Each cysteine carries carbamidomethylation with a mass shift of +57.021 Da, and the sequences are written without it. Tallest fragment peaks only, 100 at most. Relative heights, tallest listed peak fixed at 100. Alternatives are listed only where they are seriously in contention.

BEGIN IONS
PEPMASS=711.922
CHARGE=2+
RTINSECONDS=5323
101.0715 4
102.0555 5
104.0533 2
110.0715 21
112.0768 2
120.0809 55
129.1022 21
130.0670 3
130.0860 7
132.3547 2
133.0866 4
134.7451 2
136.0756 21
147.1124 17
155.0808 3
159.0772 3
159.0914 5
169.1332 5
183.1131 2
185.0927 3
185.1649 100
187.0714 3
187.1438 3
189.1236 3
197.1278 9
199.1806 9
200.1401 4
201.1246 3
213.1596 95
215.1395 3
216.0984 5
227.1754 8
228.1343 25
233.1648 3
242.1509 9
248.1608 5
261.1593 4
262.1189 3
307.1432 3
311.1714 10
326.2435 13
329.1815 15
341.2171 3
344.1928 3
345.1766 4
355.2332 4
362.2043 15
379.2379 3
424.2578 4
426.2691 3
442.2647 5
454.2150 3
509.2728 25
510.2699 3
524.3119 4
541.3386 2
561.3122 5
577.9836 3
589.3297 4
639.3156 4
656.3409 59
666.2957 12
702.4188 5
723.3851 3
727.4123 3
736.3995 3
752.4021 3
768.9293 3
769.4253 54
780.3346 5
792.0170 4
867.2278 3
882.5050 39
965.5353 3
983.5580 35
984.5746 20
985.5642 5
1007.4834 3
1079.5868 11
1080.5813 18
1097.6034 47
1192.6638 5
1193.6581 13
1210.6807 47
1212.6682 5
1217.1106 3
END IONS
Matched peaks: {"147.1124": "y1 +K", "248.1608": "y2 +T", "362.2043": "y3 +N", "509.2728": "y4 +F", "656.3409": "y5 +F", "769.4253": "y6 +L", "882.5050": "y7 +L", "983.5580": "y8 +T", "1097.6034": "y9 +N", "1210.6807": "y10 +L", "213.1596": "b2 +VL", "326.2435": "b3 +L", "541.3386": "b5 +NT", "129.1022": "y1-H2O", "130.0860": "y1-NH3", "344.1928": "y3-H2O", "345.1766": "y3-NH3", "639.3156": "y5-NH3", "752.4021": "y6-NH3", "965.5353": "y8-H2O", "1079.5868": "y9-H2O", "1080.5813": "y9-NH3", "1192.6638": "y10-H2O", "1193.6581": "y10-NH3", "524.3119": "b5-NH3", "185.1649": "a2", "187.1438": "internal-TL-CO", "197.1278": "internal-TL-H2O", "199.1806": "internal-LL-CO", "200.1401": "internal-LN-CO", "215.1395": "internal-TL", "216.0984": "internal-NT", "227.1754": "internal-LL", "228.1343": "internal-LN", "233.1648": "internal-LF-CO", "261.1593": "internal-LF", "262.1189": "internal-FN", "311.1714": "internal-LNT-H2O", "329.1815": "internal-LNT", "341.2171": "internal-LLN", "442.2647": "internal-LLNT", "120.0809": "F immonium"}
Plausible peptides:
- VLLNTLLFFNTK - confident
Chemical formula: C69H111N15O17
Theoretical neutral mass: 1421.8282 Da
Bond coverage: 10 of 11
Residues the ladder does not order: V1-L2

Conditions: The sample under study is from Homo sapiens. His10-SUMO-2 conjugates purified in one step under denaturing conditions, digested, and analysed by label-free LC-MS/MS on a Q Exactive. Fragmentation: HCD.